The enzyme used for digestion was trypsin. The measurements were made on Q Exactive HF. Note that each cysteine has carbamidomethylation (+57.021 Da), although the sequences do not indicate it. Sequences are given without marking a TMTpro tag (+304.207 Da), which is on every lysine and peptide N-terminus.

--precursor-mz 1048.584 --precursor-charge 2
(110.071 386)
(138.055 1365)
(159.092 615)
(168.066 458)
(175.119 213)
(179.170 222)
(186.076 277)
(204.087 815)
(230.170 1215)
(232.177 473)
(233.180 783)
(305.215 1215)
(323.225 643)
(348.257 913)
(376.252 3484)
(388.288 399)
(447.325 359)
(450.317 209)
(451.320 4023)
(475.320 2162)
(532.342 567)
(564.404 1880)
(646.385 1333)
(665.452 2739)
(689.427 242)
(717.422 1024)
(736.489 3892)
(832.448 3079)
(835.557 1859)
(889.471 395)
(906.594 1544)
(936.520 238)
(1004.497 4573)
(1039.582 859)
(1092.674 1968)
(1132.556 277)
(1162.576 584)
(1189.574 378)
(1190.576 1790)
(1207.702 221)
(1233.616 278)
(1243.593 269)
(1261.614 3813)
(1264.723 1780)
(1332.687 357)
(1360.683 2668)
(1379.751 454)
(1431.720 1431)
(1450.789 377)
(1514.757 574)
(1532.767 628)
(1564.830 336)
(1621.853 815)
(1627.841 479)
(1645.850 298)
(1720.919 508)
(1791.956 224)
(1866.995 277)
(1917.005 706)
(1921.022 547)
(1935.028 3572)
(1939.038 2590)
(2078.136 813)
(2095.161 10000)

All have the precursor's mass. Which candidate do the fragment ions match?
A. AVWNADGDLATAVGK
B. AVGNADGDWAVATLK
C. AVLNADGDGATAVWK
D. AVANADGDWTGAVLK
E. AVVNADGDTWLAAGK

B fits best.

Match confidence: 99%
Peak assignments: 159.092 immonium W, 305.215 intact tag, 348.257 a1, 376.252 b1, 447.325 a2, 451.320 y1, 475.320 b2, 532.342 b3, 564.404 y2, 646.385 b4, 665.452 y3, 689.427 a5, 717.422 b5, 736.489 y4, 832.448 b6, 835.557 y5, 889.471 b7, 906.594 y6, 1004.497 b8, 1039.582 precursor-H2O++, 1092.674 y7, 1162.576 a9, 1190.576 b9, 1207.702 y8, 1233.616 a10, 1243.593 b10-H2O, 1261.614 b10, 1264.723 y9, 1332.687 a11, 1360.683 b11, 1379.751 y10, 1431.720 b12, 1450.789 y11, 1514.757 b13-H2O, 1532.767 b13, 1564.830 y12, 1621.853 y13, 1627.841 b14-H2O, 1645.850 b14, 1720.919 y14